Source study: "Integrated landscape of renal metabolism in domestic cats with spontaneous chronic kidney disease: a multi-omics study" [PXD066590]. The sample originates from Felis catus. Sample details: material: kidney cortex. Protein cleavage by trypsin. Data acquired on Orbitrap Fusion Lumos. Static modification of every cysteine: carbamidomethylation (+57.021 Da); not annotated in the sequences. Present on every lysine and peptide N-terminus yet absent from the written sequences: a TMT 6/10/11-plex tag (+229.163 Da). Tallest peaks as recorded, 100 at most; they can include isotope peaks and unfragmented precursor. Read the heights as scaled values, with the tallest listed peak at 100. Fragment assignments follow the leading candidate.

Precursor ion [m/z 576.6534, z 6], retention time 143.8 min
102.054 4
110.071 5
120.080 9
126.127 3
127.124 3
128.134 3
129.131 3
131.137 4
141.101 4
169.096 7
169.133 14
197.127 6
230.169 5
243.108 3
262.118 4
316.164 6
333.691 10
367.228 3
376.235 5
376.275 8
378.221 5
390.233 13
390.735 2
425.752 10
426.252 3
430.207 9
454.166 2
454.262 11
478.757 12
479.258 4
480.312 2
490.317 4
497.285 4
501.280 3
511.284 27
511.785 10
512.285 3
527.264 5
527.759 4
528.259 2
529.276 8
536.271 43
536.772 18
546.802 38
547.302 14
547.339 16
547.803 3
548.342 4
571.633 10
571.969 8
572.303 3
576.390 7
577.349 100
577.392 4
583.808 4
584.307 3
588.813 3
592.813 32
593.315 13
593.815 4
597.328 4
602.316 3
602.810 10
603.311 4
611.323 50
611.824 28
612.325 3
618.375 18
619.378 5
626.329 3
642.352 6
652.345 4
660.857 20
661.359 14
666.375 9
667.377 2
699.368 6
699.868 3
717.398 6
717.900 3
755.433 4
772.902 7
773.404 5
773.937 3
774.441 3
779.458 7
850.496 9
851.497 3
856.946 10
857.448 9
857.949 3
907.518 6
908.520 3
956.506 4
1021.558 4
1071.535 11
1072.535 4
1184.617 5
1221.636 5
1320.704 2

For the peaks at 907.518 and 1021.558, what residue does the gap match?
It works out to 114.040, which fits asparagine (N) (residue mass 114.043).

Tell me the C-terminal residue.
Lysine [K].

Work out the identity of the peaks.
* 102.05 = imm(E)
* 110.07 = imm(H)
* 120.08 = imm(F)
* 126.13 = reporter
* 127.12 = reporter
* 128.13 = reporter
* 129.13 = reporter
* 131.14 = reporter
* 141.10 = internal-PA-CO
* 169.10 = internal-PA
* 169.13 = internal-PV-CO
* 197.13 = internal-PV
* 230.17 = intact tag
* 243.11 = internal-AGN
* 262.12 = internal-FN
* 316.16 = internal-PAF
* 333.69 = b4++
* 367.23 = b1
* 376.28 = y1
* 378.22 = y5++
* 390.23 = b5++
* 390.74 = b5++ iso1
* 425.75 = b6++
* 426.25 = b6++ iso1
* 430.21 = internal-PAFN
* 454.26 = b7++
* 478.76 = y8++
* 479.26 = y8++ iso1
* 480.31 = b2
* 490.32 = y2
* 511.28 = b8++
* 511.79 = b8++ iso1
* 512.29 = internal-PVPAF
* 527.26 = y9-H2O++
* 529.28 = internal-PAFNV
* 536.27 = y9++
* 536.77 = y9++ iso1
* 546.80 = b9++
* 547.30 = b9++ iso1
* 547.34 = y3
* 547.80 = b9++ iso2
* 548.34 = y3 iso1
* 571.63 = y15+++
* 571.97 = y15+++ iso1
* 572.30 = y15+++ iso2
* 583.81 = y10-H2O++
* 584.31 = y10-H2O++ iso1
* 592.81 = y10++
* 593.32 = y10++ iso1
* 593.82 = y10++ iso2
* 602.32 = b10-H2O++
* 602.81 = b10-NH3++
* 603.31 = b10-NH3++ iso1
* 611.32 = b10++
* 611.82 = b10++ iso1
* 612.33 = b10++ iso2
* 618.38 = y4
* 619.38 = y4 iso1
* 626.33 = internal-PVPAFN
* 642.35 = y11++
* 652.35 = b11-NH3++
* 660.86 = b11++
* 661.36 = b11++ iso1
* 666.38 = b4
* 667.38 = b4 iso1
* 699.37 = y12++
* 699.87 = y12++ iso1
* 717.40 = b12++
* 717.90 = b12++ iso1
* 755.43 = y5
* 772.90 = y13++
* 773.40 = y13++ iso1
* 773.94 = b13++
* 774.44 = b13++ iso1
* 779.46 = b5
* 850.50 = b6
* 851.50 = b6 iso1
* 856.95 = y15++
* 857.45 = y15++ iso1
* 857.95 = y15++ iso2
* 907.52 = b7
* 908.52 = b7 iso1
* 956.51 = y8
* 1021.56 = b8
* 1071.54 = y9
* 1072.54 = y9 iso1
* 1184.62 = y10
* 1221.64 = b10
* 1320.70 = b11

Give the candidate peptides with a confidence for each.
1. HIADLAGNAEVILPVPAFNVIN[+0.9840]GGSHAGNK (confidence 99%)

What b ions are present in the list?
b1, b2, b4, b5, b6, b7, b8, b9, b10, b11, b12 and b13.

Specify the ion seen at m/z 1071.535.
The peak at m/z 1071.535 is y9: the last 9 residues (NGGSHAGNK), charge 1+.

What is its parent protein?
phosphopyruvate hydratase (ENO1, A0ABI8AHC4), residues 133 to 162.